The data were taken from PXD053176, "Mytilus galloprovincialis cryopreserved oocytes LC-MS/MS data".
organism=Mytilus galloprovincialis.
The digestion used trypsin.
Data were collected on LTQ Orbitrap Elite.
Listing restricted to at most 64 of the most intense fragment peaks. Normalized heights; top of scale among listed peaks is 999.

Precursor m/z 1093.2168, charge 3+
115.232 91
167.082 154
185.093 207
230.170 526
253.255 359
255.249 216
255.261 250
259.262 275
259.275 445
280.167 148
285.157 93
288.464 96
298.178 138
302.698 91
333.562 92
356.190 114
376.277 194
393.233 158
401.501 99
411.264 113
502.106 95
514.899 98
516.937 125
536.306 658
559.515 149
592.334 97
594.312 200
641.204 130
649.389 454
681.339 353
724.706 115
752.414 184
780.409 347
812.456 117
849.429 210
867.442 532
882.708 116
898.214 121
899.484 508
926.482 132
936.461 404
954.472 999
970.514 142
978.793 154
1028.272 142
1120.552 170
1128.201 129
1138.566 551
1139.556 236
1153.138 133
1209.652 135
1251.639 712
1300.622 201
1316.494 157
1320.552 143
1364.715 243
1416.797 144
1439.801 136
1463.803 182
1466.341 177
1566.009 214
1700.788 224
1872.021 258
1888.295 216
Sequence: (tmt)-YGGSSVSSPSLIVNAAEESDQASYIC(cam)K(tmt) [near certain, 99%]
Modified residues: a TMT 6/10/11-plex tag on the N-terminus, carbamidomethylation on C26 and a TMT 6/10/11-plex tag on K27
Molecular formula: C135[13C]8H227N33[15N]2O50S
Precursor error: +1.8 ppm
Explained intensity: 63%
Bonds covered: 18 of 26
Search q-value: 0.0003
Neutral mass: 3276.629 Da
Order not shown by the fragments: G2-S4, P9-S10, A15-E18, S19-Q21
Annotation:
- 376.277: y1
- 536.306: y2
- 649.389: y3
- 812.456: y4
- 899.484: y5
- 970.514: y6
- 1300.622: y9
- 1700.788: y13
- 393.233: b1
- 594.312: b4
- 681.339: b5
- 780.409: b6
- 867.442: b7
- 954.472: b8
- 1138.566: b10
- 1251.639: b11
- 1364.715: b12
- 1463.803: b13
- 849.429: b7-18
- 936.461: b8-18
- 1120.552: b10-18
- 752.414: a6
- 926.482: a8
- 167.082: SP-18 internal
- 185.093: SP internal
- 280.167: PSL-18 internal
- 285.157: VNA internal
- 298.178: PSL internal
- 356.190: VNAA internal
- 230.170: whole tag